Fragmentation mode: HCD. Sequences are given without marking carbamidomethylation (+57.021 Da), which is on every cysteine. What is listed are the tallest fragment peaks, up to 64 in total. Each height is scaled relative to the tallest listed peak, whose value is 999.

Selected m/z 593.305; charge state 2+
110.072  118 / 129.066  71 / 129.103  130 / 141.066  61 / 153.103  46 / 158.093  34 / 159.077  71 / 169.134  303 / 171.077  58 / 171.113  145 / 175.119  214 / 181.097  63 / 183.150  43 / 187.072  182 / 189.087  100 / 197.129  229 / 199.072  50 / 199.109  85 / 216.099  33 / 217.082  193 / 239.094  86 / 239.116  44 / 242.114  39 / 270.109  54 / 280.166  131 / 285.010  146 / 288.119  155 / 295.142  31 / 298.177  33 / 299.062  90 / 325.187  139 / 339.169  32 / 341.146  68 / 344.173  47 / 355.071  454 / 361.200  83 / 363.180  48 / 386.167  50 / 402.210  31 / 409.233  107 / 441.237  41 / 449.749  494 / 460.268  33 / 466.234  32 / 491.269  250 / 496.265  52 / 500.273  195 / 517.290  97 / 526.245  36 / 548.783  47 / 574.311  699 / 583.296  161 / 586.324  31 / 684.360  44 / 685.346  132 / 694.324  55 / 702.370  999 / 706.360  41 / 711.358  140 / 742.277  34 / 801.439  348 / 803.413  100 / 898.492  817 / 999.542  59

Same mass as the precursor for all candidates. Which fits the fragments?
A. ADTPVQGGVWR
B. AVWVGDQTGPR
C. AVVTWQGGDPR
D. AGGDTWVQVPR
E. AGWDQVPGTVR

Answer A: ADTPVQGGVWR.

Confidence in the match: secure
Assigned peaks: y1-NH3+ (158.093), a2+ (159.077), internal PV-CO (169.134), internal TP-CO (171.113), y1+ (175.119), internal TP-H2O (181.097), b2+ (187.072), internal DT-CO (189.087), internal PV (197.129), internal DT-H2O (199.072), internal TP (199.109), internal DT (217.082), b3-H2O+ (270.109), internal TPV-H2O (280.166), b3+ (288.119), internal TPV (298.177), internal PVQ (325.187), y2-NH3+ (344.173), y2+ (361.200), y8-NH3++ (441.237), y8++ (449.749), y3+ (460.268), b5-H2O+ (466.234), y9-H2O++ (491.269), y9++ (500.273), y4+ (517.290), y10-H2O++ (548.783), y5+ (574.311), y6-NH3+ (685.346), y6+ (702.370), y7+ (801.439), y8+ (898.492), y9+ (999.542)